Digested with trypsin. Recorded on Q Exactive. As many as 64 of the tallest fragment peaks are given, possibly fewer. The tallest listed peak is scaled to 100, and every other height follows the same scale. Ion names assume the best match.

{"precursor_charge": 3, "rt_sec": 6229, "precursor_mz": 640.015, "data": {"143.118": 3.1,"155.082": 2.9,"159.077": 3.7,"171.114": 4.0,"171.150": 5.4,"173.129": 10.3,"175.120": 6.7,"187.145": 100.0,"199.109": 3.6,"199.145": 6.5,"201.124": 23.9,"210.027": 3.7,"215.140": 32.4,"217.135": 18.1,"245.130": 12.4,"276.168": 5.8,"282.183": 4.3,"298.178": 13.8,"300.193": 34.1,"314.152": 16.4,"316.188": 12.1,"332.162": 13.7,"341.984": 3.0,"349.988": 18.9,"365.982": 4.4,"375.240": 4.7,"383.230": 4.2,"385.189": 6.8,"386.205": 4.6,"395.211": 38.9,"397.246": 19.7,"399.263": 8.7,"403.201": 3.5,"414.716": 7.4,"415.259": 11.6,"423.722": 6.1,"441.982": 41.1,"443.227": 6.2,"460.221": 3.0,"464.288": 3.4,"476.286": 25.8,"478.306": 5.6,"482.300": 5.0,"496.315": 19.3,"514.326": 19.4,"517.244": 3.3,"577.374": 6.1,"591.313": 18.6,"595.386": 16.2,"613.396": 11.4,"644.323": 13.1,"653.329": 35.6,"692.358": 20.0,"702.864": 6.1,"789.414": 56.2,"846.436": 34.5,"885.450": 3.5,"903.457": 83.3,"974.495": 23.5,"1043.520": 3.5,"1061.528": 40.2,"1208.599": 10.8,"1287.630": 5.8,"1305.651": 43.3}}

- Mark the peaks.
  a2+ 187.145, y9+ 903.457, y7+ 789.414, y13+ 1305.651, y11+ 1061.528, y7++ 395.211, y13++ 653.329, y8+ 846.436, internal-TVV 300.193, b2+ 215.140, y4+ 476.286, internal-TV 201.124, y10+ 974.495, y6+ 692.358, b4-H2O+ 397.246, b5+ 514.326, b5-H2O+ 496.315, y5+ 591.313, internal-PF-CO 217.135, internal-PFS-H2O 314.152, b6-H2O+ 595.386, b3-H2O+ 298.178, internal-PFS 332.162, y13-H2O++ 644.323, internal-PF 245.130, b3+ 316.188, b4+ 415.259, b6+ 613.396, y12+ 1208.599, internal-TV-CO 173.129, internal-TVVV 399.263, y8-H2O++ 414.716, y1+ 175.120, internal-VV 199.145, y9-H2O++ 443.227, y14++ 702.864, y8++ 423.722, y2+ 276.168, y13-H2O+ 1287.630, internal-VV-CO 171.150, y3+ 375.240, y7-H2O++ 386.205, internal-TVV-H2O 282.183, internal-PT-CO 171.114, internal-SA 159.077, internal-PT 199.109, internal-PFSA 403.201, y11-H2O+ 1043.520, y9-H2O+ 885.450, internal-PFSAGG 517.244, internal-PFSAG 460.221, internal-GP 155.082

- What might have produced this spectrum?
  - TITVVVPFSAGGPTDTVTR, very high, 99%

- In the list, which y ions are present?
  y1, y2, y3, y4, y5, y6, y7, y8, y9, y10, y11, y12, y13 and y14.

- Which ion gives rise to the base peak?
  The annotation at m/z 187.145 is a2+, which stands for the first 2 residues (TI), charge 1+, minus CO.